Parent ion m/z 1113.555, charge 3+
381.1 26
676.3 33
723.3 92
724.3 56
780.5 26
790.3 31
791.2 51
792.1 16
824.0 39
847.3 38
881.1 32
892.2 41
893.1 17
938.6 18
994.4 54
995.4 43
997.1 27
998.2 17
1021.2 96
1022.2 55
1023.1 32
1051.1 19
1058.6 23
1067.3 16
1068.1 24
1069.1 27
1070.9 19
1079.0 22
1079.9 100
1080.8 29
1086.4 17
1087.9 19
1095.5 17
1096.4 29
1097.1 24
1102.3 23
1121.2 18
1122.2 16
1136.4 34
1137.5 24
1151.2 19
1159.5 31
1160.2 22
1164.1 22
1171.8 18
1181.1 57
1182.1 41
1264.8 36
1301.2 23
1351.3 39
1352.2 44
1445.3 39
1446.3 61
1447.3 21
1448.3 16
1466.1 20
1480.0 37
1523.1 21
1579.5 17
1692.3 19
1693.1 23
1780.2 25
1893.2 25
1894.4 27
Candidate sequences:
#1 NYNYGQAGEALGLDLLSNPDLVETDPVVSFK, firm
Mods: none; Intensity explained: 62%; Cleavages seen: 14 of 30; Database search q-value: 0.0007; Specificity: one end was not made by the enzyme
Peak annotations: [(1079.9, "y20^2+"), (1021.2, "y9"), (723.3, "y13^2+"), (1181.1, "b11"), (1022.2, "y9 isotope"), (994.4, "y18^2+"), (791.2, "y7"), (1182.1, "b11 isotope"), (892.2, "y8"), (824.0, "y15^2+"), (1351.3, "b13"), (1445.3, "y13"), (847.3, "b16^2+"), (1480.0, "b28^2+"), (1264.8, "y24^2+"), (1136.4, "y21^2+"), (676.3, "y6"), (881.1, "b17-18^2+"), (1159.5, "b22^2+"), (790.3, "b15^2+"), (997.1, "b9"), (381.1, "y3"), (1068.1, "b10"), (1102.3, "y10-18"), (1164.1, "b11-17"), (1523.1, "b29^2+"), (1692.3, "b16"), (1051.1, "y19^2+ or b10-17"), (1070.9, "y20-17^2+ or y20-18^2+"), (1171.8, "y22^2+"), (1579.5, "b15"), (998.2, "b9 isotope"), (893.1, "y8 isotope"), (792.1, "y7 isotope")]

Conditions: The proteins were cleaved with trypsin. The fragments were produced by CID. Expect fragment mass errors of up to 0.5 m/z.